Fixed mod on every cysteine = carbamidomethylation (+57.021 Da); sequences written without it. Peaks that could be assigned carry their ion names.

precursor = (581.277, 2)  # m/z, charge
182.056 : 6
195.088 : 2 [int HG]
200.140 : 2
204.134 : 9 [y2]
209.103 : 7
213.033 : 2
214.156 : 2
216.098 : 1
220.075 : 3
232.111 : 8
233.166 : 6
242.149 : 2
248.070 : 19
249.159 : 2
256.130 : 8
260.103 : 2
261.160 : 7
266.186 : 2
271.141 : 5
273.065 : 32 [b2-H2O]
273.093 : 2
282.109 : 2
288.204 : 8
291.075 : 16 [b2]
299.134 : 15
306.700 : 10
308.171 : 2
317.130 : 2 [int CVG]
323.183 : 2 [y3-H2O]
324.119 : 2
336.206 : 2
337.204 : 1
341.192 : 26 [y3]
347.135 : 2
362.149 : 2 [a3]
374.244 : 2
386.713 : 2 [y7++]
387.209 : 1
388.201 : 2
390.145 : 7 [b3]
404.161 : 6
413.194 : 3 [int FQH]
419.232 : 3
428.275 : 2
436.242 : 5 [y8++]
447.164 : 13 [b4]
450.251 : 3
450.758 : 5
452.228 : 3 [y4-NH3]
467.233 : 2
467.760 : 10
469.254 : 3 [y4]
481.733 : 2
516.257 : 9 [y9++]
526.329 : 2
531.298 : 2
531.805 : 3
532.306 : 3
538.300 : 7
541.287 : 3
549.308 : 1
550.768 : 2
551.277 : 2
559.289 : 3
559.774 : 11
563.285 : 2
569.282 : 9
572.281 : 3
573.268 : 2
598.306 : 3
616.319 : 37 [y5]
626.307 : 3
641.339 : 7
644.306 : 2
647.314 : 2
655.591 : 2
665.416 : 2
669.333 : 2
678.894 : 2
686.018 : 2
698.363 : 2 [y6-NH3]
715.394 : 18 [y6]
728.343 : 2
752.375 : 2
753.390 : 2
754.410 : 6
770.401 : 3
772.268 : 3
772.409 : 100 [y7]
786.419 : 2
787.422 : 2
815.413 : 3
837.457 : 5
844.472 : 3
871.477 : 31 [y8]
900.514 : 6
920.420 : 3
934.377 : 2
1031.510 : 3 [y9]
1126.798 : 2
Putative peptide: (+43.01)-SCVGVFQHGK
ID confidence: 99%
Mods: carbamylation on the N-terminus
Chemical formula: C49H76N16O15S
Calculated monoisotopic mass: 1160.5397 Da
Backbone bonds with an ion: 8 of 9
Measured neutral mass: 1160.539 Da
Residues the ladder does not order: G9-K10

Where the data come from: The sample comes from Homo sapiens. Experimental condition: material: cell lysate tryptic digest; method: 1D RP UHPLC-MS/MS, 600 min gradient. Fragmentation by HCD.